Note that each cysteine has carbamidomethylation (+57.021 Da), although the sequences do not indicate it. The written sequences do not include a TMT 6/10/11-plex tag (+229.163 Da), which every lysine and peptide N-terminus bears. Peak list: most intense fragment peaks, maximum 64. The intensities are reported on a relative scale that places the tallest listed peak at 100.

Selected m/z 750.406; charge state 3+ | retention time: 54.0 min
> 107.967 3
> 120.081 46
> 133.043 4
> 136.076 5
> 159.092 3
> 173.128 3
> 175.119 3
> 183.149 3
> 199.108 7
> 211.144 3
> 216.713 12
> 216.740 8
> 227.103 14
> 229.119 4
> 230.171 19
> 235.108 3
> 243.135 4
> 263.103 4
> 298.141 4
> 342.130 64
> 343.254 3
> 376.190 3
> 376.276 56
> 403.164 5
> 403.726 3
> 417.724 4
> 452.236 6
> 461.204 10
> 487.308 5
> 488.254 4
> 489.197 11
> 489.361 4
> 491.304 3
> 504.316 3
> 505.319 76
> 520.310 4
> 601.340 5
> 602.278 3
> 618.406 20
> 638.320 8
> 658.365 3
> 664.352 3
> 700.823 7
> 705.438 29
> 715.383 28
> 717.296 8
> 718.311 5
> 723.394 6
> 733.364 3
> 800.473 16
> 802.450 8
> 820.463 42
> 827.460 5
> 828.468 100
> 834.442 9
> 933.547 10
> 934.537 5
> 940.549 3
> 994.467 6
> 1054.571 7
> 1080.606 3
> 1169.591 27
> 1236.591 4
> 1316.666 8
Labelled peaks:
120.08: F immonium
183.15: int LP-CO
199.11: int PE-CO
211.14: int LP
227.10: int PE
229.12: int LN[Deamidated]
230.17: cleaved tag
235.11: int DF-CO
243.14: int EL
263.10: int DF
342.13: int PED
376.19: int DFL
376.28: y1
487.31: y2-H2O
488.25: b2
489.20: int PEDF
505.32: y2
601.34: b3
618.41: y3
658.37: b4
705.44: y4
715.38: b5
800.47: a6
802.45: y5-H2O
820.46: y5
828.47: b6
933.55: y6
1054.57: b8
1080.61: y7
1169.59: b9
1316.67: b10
Proposed sequence: EELGGLPEDFLN[Deamidated]SLEK
ID confidence: 0.99
Runners-up: none
Modifications: deamidation on N12 | Elemental formula: C95[13C]8H163N19[15N]2O34 | Share of listed intensity explained: 79% | Bonds covered: 13 of 15 | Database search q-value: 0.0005 | From protein: Thimet oligopeptidase (Thop1, P24155) | Neutral mass: 2248.196 Da | Residues the ladder does not order: E1-E2, P7-E8

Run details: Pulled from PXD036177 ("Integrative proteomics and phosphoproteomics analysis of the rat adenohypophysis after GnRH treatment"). The material is from Rattus norvegicus. Sample conditions: material: adenohypophysis; multiplexed conditions: negative control and GnRH (gonadorelin) treated. For digestion, trypsin was used. Fragmentation by HCD; spectra measured on Q Exactive HF.